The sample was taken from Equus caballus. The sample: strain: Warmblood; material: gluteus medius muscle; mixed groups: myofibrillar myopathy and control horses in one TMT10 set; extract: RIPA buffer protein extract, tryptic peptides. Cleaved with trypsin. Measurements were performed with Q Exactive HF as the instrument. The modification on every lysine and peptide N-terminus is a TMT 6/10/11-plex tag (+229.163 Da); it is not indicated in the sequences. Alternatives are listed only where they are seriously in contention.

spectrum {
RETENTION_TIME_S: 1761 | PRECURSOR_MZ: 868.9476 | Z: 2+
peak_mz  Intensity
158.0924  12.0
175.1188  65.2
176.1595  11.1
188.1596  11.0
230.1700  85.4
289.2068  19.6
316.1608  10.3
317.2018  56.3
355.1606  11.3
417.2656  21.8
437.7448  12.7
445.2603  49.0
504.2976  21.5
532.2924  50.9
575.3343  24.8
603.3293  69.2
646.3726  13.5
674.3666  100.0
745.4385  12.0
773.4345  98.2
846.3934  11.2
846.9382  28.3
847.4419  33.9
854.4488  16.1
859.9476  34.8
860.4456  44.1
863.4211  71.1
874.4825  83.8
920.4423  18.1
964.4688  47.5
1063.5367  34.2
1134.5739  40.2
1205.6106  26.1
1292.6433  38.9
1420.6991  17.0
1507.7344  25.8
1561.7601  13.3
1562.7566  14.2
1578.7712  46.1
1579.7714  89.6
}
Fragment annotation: {"175.1188": "y1", "863.4211": "y9", "964.4688": "y10", "1063.5367": "y11", "1134.5739": "y12", "1205.6106": "y13", "1292.6433": "y14", "1420.6991": "y15", "317.2018": "b1", "445.2603": "b2", "532.2924": "b3", "603.3293": "b4", "674.3666": "b5", "773.4345": "b6", "874.4825": "b7", "158.0924": "y1-17", "316.1608": "y3-17", "846.3934": "y9-17", "289.2068": "a1", "417.2656": "a2", "504.2976": "a3", "575.3343": "a4", "646.3726": "a5", "745.4385": "a6", "859.9476": "parent-18^2+", "860.4456": "parent-17^2+", "230.1700": "cleaved tag"}
Plausible peptides:
  SQSAAVTPSSTASSAR, probability 99%
Modifications: only the fixed ones
Molecular formula: C67[13C]4H122N21[15N]O28
Calculated mass: 1735.8903 Da
Share of listed intensity explained: 78%
Bond coverage: 8 of 15
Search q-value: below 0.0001
Protein: ADRM1 26S proteasome ubiquitin receptor (ADRM1, F7DTG1)
Protein's organism: Equus caballus
Stretches of unproven order: P8-A15